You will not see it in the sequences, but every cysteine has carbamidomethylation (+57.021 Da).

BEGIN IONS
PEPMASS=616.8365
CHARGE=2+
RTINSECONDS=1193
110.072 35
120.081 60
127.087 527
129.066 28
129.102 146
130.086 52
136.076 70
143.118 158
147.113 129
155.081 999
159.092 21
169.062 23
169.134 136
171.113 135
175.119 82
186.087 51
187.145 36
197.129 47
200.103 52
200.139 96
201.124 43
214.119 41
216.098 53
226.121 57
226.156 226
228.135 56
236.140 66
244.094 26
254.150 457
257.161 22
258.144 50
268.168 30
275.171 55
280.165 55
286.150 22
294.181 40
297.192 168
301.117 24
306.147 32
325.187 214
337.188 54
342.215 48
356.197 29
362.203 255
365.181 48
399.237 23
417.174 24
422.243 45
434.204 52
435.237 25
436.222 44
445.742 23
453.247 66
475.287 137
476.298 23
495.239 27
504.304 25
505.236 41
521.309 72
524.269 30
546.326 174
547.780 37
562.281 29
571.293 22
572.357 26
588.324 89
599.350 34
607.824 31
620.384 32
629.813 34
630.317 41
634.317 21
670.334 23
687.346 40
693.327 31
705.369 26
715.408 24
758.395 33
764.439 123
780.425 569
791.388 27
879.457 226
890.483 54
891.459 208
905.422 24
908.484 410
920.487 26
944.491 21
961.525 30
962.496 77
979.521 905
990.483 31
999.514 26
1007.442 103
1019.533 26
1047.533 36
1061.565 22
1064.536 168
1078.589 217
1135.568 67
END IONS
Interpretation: GPVAQYAALSQK [99%]
Molecular formula: C55H89N15O17; Mass error: +1.9 ppm; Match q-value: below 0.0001; Order taken from the database: Y6-A7
Marked peaks: 127.087 a2 | 129.102 y1-H2O | 130.086 y1-NH3 | 136.076 Y immonium | 143.118 internal VA-CO | 147.113 y1 | 155.081 b2 | 169.134 internal PV-CO | 171.113 internal VA | 197.129 internal PV | 200.103 internal AQ | 201.124 internal LS | 216.098 internal SQ | 226.156 a3 | 236.140 b3-H2O | 254.150 b3 | 257.161 y2-H2O | 258.144 y2-NH3 | 275.171 y2 | 297.192 a4 | 306.147 internal YAA | 325.187 b4 | 362.203 y3 | 434.204 internal AQYA | 435.237 b5-H2O | 436.222 b5-NH3 | 445.742 y8-H2O++ | 453.247 b5 | 475.287 y4 | 546.326 y5 | 588.324 y11++ | 599.350 y6-H2O | 607.824 parent-H2O++ | 687.346 b7 | 780.425 y7 | 891.459 y8-NH3 | 908.484 y8 | 962.496 y9-NH3 | 979.521 y9 | 1061.565 y10-NH3 | 1078.589 y10

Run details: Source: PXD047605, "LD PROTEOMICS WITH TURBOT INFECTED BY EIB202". The sample was taken from Scophthalmus maximus. Sample conditions: material: liver lipid droplets; time: 48 hours post-injection; treatment: PBS injection (control). Protein digestion was performed with trypsin. Peptides were fragmented with HCD and the spectra were recorded on Q Exactive HF.